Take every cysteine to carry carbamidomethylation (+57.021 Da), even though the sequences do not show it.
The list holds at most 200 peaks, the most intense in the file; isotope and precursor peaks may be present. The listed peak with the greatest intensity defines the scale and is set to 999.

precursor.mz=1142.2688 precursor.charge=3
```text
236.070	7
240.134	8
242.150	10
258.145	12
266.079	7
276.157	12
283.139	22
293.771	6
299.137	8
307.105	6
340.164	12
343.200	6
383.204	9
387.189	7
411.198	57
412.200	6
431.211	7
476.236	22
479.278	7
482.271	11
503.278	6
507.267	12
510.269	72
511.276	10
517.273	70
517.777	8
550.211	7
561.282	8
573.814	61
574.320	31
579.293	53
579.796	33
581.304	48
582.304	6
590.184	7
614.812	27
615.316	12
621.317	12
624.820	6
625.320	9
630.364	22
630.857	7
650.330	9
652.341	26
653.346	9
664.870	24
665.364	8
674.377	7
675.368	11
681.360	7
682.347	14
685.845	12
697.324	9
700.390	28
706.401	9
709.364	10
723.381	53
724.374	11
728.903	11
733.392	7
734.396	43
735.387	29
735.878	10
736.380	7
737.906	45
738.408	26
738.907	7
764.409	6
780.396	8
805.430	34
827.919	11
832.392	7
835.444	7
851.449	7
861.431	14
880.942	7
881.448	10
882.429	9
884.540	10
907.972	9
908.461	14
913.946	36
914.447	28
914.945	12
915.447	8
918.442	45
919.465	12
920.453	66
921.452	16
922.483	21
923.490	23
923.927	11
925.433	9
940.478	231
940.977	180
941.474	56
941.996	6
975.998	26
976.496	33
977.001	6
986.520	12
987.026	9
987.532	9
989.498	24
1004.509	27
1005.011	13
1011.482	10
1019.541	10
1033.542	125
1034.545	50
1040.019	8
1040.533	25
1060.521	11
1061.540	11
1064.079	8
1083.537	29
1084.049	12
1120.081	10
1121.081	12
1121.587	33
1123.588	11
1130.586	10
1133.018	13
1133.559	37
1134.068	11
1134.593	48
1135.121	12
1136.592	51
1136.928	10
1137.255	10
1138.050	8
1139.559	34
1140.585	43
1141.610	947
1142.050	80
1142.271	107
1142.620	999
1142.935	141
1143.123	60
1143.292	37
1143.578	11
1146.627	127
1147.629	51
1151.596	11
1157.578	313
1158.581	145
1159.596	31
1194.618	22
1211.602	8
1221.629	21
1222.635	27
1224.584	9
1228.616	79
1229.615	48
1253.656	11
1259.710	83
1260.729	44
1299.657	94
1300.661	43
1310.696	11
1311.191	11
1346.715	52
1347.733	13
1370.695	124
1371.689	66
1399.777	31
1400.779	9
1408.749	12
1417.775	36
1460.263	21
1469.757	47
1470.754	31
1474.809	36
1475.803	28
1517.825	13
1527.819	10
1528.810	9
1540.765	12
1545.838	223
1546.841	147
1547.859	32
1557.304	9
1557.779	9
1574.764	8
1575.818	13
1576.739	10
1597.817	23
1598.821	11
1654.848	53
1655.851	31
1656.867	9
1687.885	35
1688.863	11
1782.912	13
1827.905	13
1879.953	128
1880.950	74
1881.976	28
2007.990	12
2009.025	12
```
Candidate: ALQGHNIADLILSAGAPGAGGAVAAAPAAGGEAKAEEK
Posterior probability: 99%
PTMs: none | Elemental formula: C147H242N44O50 | Error: +2.9 ppm | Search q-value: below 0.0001 | Protein: Large ribosomal subunit protein P1 (NEMVEDRAFT_v1g186829, A7S837) | Protein positions: 50-87 | Organism: Nematostella vectensis | Observed mass: 3423.785 Da | Order not shown by the fragments: A1-H5, G18-A19, G21-A22, G31-E32, A33-K34, A35-E36, E37-K38
Matched peaks:
mz,ion
240.13,int(AAP)
242.15,int(LQ)
258.15,y2-H2O
276.16,y2
283.14,int(GAPG)
340.16,int(PGAGG)
387.19,y3-H2O
411.20,int(PGAGGA)
412.20,int(PGAGGA) iso1
431.21,y8++
476.24,y4
507.27,b5
517.27,b10++
517.78,b10++ iso1
573.81,b11++
574.32,b11++ iso1
579.29,y12++
579.80,y12++ iso1
614.81,y13++
615.32,y13++ iso1
621.32,b6
630.36,b12++
650.33,y14++
664.87,b13-H2O++
665.36,b13-NH3++
675.37,y6
685.85,y15++
700.39,b14-H2O++
706.40,a7
728.90,b15-H2O++
734.40,b7
735.39,y16++
737.91,b15++
738.41,b15++ iso1
738.91,b15++ iso2
764.41,b16-H2O++
805.43,b8
827.92,y19++
861.43,y8
918.44,y9
920.45,b9
921.45,b9 iso1
940.48,y22++
940.98,y22++ iso1
941.47,y22++ iso2
976.00,y23++
976.50,y23++ iso1
977.00,y23++ iso2
989.50,y10
1004.51,y24++
1005.01,y24++ iso1
1019.54,b23-NH3++
1033.54,b10
1034.55,b10 iso1
1040.02,y25++
1060.52,y11
1083.54,y26++
1134.59,b26++
1136.59,parent-NH3+++
1136.93,parent-NH3+++ iso1
1137.26,parent-NH3+++ iso2
1139.56,y12-H2O
1142.27,parent+++
1146.63,b11
1147.63,b11 iso1
1157.58,y12
1158.58,y12 iso1
1211.60,y13-NH3
1228.62,y13
1229.62,y13 iso1
1259.71,b12
1299.66,y14
1300.66,y14 iso1
1310.70,y30++
1311.19,y30++ iso1
1370.70,y15
1371.69,y15 iso1
1399.78,b14-H2O
1400.78,b14-H2O iso1
1417.78,b14
1469.76,y16
1470.75,y16 iso1
1474.81,b15
1475.80,b15 iso1
1527.82,b16-H2O
1528.81,b16-H2O iso1
1545.84,b16
1546.84,b16 iso1
1597.82,y18
1598.82,y18 iso1
1654.85,y19
1655.85,y19 iso1
1656.87,y19 iso2
1782.91,y21
1879.95,y22
1880.95,y22 iso1
2007.99,y24

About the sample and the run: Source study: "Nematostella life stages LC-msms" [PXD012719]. Species: Nematostella vectensis. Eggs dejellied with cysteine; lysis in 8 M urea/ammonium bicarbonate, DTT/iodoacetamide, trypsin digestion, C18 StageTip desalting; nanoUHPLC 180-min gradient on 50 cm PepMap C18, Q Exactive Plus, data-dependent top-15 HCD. The protease here was trypsin. The fragments were produced by HCD.